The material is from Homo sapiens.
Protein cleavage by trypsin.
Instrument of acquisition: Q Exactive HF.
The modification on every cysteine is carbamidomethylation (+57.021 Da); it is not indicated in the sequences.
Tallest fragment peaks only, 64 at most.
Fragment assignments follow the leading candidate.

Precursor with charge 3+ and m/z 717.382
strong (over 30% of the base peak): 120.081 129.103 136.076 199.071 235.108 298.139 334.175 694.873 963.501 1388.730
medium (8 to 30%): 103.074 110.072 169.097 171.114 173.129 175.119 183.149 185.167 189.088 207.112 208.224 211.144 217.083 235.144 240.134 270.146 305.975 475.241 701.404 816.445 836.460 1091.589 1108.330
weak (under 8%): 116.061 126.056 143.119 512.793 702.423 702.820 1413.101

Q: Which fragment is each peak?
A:
* 175.119 = y1 +R
* 475.241 = y3 +WN
* 701.404 = y5 +LI
* 816.445 = y6 +D
* 963.501 = y7 +F
* 1091.589 = y8 +K
* 1388.730 = y11 +PAE
* 694.873 = y11++
* 836.460 = y14++ +AVI
* 217.083 = b2 +DT
* 199.071 = b2-H2O
* 298.139 = b3-H2O
* 189.088 = a2
* 143.119 = internal-AV-CO
* 169.097 = internal-PA
* 171.114 = internal-AV
* 183.149 = internal-IP-CO
* 207.112 = internal-YA-CO
* 211.144 = internal-IP
* 235.108 = internal-YA
* 334.175 = internal-VYA
* 120.081 = Imm-F
* 136.076 = Imm-Y

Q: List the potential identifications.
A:
- DTVYAVIPAEKFDLIWNR	0.99

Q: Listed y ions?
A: y1, y3, y5, y6, y7, y8, y11 and y14.